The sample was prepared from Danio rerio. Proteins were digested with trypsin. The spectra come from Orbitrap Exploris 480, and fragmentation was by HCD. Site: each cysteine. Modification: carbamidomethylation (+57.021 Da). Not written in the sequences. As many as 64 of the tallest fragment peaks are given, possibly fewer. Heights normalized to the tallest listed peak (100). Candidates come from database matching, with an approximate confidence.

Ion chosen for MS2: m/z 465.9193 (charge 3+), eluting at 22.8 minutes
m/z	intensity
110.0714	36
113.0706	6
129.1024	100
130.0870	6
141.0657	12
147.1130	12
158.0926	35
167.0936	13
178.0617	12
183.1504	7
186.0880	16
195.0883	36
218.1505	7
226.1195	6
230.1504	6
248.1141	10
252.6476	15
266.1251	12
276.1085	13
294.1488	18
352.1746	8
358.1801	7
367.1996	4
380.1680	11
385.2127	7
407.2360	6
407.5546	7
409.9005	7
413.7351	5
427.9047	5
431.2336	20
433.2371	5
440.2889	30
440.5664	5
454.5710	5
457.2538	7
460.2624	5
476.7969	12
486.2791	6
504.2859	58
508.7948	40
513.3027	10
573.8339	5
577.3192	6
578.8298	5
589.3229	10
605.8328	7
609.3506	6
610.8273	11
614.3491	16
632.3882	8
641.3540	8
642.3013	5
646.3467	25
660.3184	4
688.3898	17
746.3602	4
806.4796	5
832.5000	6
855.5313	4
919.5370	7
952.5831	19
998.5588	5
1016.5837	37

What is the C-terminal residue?
Lysine, K.

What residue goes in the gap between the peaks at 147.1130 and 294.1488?
Difference 147.0358, in line with methionine (M) with oxidation (residue mass 147.0354).

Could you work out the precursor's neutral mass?
Take the m/z, subtract 1.00728, multiply what remains by 3, and you get 1394.736 Da.

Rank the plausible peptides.
NAGHPSSLKPIM(ox)K (confidence 99%)

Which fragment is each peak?
mz,ion
147.1130,y1
294.1488,y2
407.2360,y3
504.2859,y4
252.6476,y4++
632.3882,y5
832.5000,y7
919.5370,y8
460.2624,y8++
1016.5837,y9
508.7948,y9++
577.3192,y10++
605.8328,y11++
641.3540,y12++
427.9047,y12+++
186.0880,b2
380.1680,b4
129.1024,y1-H2O
130.0870,y1-NH3
230.1504,y2-CH4SO
440.2889,y4-CH4SO
486.2791,y4-H2O
855.5313,y8-CH4SO
952.5831,y9-CH4SO
998.5588,y9-H2O
476.7969,y9-CH4SO++
573.8339,y11-CH4SO++
609.3506,y12-CH4SO++
746.3602,b8-H2O
158.0926,a2
352.1746,a4
266.1251,AGH internal
358.1801,PIM(ox) internal
513.3027,PSSLK internal
110.0714,imm(H)